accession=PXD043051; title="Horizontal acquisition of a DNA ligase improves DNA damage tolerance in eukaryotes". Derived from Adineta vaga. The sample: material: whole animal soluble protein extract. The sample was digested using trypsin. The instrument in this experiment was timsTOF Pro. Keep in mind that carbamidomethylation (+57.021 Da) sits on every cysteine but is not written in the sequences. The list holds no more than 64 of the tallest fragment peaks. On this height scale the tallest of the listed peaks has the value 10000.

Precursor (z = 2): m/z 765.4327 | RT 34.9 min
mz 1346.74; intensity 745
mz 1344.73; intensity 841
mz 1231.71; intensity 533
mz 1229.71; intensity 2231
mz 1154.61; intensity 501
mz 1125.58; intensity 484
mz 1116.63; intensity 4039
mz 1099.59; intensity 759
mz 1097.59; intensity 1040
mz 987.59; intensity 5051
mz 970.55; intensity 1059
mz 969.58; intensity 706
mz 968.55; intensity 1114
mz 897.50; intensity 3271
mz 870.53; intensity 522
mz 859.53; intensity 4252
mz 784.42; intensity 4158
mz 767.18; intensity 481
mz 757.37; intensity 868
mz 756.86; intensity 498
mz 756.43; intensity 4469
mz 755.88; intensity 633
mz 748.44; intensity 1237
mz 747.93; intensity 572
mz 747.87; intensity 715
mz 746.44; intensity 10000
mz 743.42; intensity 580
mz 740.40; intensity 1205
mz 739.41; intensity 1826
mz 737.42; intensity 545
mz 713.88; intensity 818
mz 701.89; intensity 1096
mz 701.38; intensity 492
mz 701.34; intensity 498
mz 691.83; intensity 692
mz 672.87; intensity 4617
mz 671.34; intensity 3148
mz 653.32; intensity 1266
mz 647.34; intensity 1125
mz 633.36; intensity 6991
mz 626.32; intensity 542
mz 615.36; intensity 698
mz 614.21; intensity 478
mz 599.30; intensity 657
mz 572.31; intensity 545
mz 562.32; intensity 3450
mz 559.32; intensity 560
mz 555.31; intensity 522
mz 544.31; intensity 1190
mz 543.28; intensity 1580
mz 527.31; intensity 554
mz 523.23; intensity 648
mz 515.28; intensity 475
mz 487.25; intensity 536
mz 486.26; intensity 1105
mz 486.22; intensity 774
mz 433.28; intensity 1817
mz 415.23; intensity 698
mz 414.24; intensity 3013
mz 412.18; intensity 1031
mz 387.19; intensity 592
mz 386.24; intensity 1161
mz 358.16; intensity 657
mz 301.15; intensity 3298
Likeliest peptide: GKDLEQIIAEGTKK
How sure: 0.50
Other possibilities: GKDIEQIIAEGTKK (confidence 0.50)
Mass alone cannot separate the I and L versions.
Observed mass: 1528.851 Da
Ion assignments for the first candidate: 301.15 = b3 | 358.16 = DLE internal | 386.24 = a4 | 414.24 = b4 | 433.28 = y4 | 486.22 = DLEQ internal | 486.26 = KDLE internal | 515.28 = a5 | 543.28 = b5 | 544.31 = y5-H2O | 562.32 = y5 | 615.36 = y11(2+) | 633.36 = y6 | 671.34 = b6 | 672.87 = y12(2+) | 746.44 = y7 | 756.43 = prec-H2O(2+) | 784.42 = b7 | 859.53 = y8 | 897.50 = b8 | 968.55 = b9 | 969.58 = y9-H2O | 987.59 = y9 | 1097.59 = b10 | 1099.59 = y10-NH3 | 1116.63 = y10 | 1154.61 = b11 | 1229.71 = y11 | 1344.73 = y12